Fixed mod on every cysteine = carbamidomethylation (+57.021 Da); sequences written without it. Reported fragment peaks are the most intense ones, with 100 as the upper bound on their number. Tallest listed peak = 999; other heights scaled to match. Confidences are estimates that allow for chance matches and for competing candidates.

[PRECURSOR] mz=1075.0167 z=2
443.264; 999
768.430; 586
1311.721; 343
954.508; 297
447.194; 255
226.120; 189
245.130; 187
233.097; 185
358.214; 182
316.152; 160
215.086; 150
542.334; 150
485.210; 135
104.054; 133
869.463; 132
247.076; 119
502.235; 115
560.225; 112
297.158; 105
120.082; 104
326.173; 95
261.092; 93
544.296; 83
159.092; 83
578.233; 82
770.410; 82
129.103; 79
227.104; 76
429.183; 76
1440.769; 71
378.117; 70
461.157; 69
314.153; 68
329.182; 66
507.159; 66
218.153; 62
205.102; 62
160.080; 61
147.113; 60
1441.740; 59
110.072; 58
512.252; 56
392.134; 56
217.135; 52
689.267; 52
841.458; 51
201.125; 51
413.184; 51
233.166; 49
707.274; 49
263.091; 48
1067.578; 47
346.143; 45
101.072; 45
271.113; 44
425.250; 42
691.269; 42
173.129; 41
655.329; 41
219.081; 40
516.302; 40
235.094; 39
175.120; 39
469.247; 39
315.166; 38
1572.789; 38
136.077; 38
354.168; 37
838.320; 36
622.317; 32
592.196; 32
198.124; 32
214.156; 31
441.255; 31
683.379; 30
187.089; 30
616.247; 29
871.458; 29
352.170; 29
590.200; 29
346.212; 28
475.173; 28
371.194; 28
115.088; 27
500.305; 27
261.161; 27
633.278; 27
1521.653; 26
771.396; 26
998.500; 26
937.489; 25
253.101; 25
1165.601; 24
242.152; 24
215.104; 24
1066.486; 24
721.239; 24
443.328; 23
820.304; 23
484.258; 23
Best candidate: MTVDMMEPFIWPEVPQAK
Match probability: 0.99
Mods: none
Elemental formula: C98H149N21O27S3
Error: +4.4 ppm
Share of listed intensity explained: 76%
Cleavages seen: 12 of 17
Taxon: Candida albicans
Neutral mass: 2148.019 Da
What each peak is:
147.113 y1
218.153 y2
346.212 y3
443.264 y4
542.334 y5
768.430 y7
954.508 y8
1311.721 y11
1440.769 y12
233.097 b2
447.194 b4
578.233 b5
838.320 b7
129.103 y1-H2O
201.125 y2-NH3
329.182 y3-NH3
425.250 y4-H2O
937.489 y8-NH3
215.086 b2-H2O
314.153 b3-H2O
429.183 b4-H2O
560.225 b5-H2O
691.269 b6-H2O
820.304 b7-H2O
205.102 a2
198.124 int(PQ-CO)
215.104 int(VD)
217.135 int(PF-CO)
219.081 int(DM-CO)
226.120 int(PQ)
227.104 int(EP)
233.166 int(FI-CO)
235.094 int(MM-CO)
245.130 int(PF)
247.076 int(DM)
261.092 int(ME)
261.161 int(FI)
263.091 int(MM)
297.158 int(PQA)
316.152 int(TVD)
326.173 int(PEV)
346.143 int(VDM)
358.214 int(PFI)
378.117 int(DMM)
392.134 int(MME)
413.184 int(WPE)
507.159 int(DMME)
512.252 int(WPEV)
544.296 int(PFIW)
101.072 imm(Q)
104.054 imm(M)
120.082 imm(F)
159.092 imm(W)

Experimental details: Species of origin: Candida albicans. Sample conditions: material: isolated mitochondria; extract: FASP trypsin digest. The enzyme used for digestion was trypsin. Recorded with HCD fragmentation (instrument: LTQ Orbitrap Elite).